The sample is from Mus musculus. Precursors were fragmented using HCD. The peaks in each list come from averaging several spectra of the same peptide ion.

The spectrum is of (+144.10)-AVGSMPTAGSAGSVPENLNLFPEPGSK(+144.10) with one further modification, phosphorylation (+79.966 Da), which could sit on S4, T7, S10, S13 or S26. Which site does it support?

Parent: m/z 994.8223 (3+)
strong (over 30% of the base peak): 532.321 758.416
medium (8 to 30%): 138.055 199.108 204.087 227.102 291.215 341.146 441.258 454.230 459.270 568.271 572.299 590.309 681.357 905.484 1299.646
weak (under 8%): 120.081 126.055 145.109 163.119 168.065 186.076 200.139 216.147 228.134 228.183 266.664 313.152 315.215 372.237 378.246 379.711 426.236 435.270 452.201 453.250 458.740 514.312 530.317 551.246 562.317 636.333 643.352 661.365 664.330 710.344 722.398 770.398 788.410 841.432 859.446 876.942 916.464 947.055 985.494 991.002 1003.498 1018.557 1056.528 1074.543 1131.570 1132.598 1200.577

Modification at S13 explains b10 at 1003.498, b11 at 1074.543 and b12 at 1131.570; modification at S10 does not. What is seen for b7 at 788.410, b8 at 859.446 and b9 at 916.464 fits S13 and does not fit T7. When tested against b4 at 459.270, b5 at 590.309 and b8 at 859.446, the placement at S13 holds and the placement at S4 does not. S13 bears the modification, and the peptide is (+144.10)-AVGSMPTAGSAGS(+79.97)VPENLNLFPEPGSK(+144.10).

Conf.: 0.99
Peaks accounted for: 532.32 [y4] | 758.42 [y6] | 905.48 [y7] | 590.31 [b5] | 1299.65 [b14-H3PO4] | 341.15 [int PEN] | 227.10 [int PE] | 572.30 [b5-H2O] | 459.27 [b4] | 681.36 [int PENLNL] | 291.22 [y1] | 441.26 [b4-H2O] | 568.27 [int PENLN] | 199.11 [int PT] | 454.23 [int PENL] | 228.13 [int NL] | 435.27 [y3] | 859.45 [b8] | 562.32 [a5] | 1200.58 [b13-H3PO4] | 1132.60 [y9] | 378.25 [y2] | 916.46 [b9] | 643.35 [y5-H2O] | 315.22 [b2] | 266.66 [y4++] | 145.11 [whole tag] | 788.41 [b7] | 120.08 [immonium F] | 216.15 [b1] | 1003.50 [b10] | 1074.54 [b11] | 1018.56 [y8] | 770.40 [b7-H2O] | 453.25 [y7++] | 514.31 [y4-H2O] | 372.24 [b3] | 379.71 [y6++] | 661.37 [y5] | 200.14 [int NL-CO] | 985.49 [b10-H2O] | 1056.53 [b11-H2O] | 1131.57 [b12] | 841.43 [b8-H2O]